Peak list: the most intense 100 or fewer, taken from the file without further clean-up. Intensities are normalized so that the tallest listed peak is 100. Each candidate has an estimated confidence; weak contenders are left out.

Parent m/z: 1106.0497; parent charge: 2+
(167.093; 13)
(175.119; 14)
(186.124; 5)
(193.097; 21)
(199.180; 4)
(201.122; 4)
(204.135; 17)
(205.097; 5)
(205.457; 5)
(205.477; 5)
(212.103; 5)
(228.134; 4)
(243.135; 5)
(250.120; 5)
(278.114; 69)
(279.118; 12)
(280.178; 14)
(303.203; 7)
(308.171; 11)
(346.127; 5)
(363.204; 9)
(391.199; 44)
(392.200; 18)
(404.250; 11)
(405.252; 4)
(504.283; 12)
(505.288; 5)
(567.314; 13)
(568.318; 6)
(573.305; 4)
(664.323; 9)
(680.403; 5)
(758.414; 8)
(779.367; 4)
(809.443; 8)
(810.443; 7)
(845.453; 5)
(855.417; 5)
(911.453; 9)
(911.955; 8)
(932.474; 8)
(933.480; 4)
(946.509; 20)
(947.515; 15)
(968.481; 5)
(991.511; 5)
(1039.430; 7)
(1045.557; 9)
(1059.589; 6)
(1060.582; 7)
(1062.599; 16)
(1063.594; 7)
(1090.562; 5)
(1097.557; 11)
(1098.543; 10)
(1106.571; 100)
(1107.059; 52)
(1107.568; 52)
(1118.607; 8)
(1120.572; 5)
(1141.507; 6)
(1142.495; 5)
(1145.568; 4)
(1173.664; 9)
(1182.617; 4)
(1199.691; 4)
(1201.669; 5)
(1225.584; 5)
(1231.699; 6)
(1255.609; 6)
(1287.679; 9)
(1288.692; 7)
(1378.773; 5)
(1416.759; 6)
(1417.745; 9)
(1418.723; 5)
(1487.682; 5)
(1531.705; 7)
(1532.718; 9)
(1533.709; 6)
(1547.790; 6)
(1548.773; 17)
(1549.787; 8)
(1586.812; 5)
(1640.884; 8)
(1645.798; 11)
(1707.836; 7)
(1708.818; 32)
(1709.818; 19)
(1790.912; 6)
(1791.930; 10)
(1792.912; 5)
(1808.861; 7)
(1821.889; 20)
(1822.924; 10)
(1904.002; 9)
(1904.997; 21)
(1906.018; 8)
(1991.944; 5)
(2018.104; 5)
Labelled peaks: 186.124 = y2-H2O | 193.097 = a1 | 204.135 = y2 | 250.120 = a2 | 278.114 = b2 | 279.118 = b2 isotope | 303.203 = y3 | 363.204 = a3 | 391.199 = b3 | 392.200 = b3 isotope | 404.250 = y4 | 405.252 = y4 isotope | 504.283 = b4 | 505.288 = b4 isotope | 567.314 = y5 | 568.318 = y5 isotope | 664.323 = b5 | 680.403 = y6 | 809.443 = y7 | 810.443 = y7 isotope | 946.509 = y8 | 947.515 = y8 isotope | 1039.430 = b8 | 1059.589 = y9 | 1287.679 = y11 | 1288.692 = y11 isotope | 1416.759 = y12 | 1531.705 = b12 | 1532.718 = b12 isotope | 1533.709 = b12 2nd isotope | 1547.790 = y13 | 1707.836 = y14
Proposed peptides:
1. (cam)-YGIIC(cam)MEDLIHEIYTVGK (prob. 0.75)
Neutral mass: 2210.085 Da

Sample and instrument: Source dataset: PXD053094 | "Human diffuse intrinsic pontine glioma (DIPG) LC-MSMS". The sample was obtained from Homo sapiens. Experimental condition: material: anti-Flag immunoprecipitate from whole-cell lysate; extract: Flag affinity pull-down, SDS-PAGE gel bands. The digestion used trypsin. MS instrument: Q Exactive HF | fragmentation: HCD.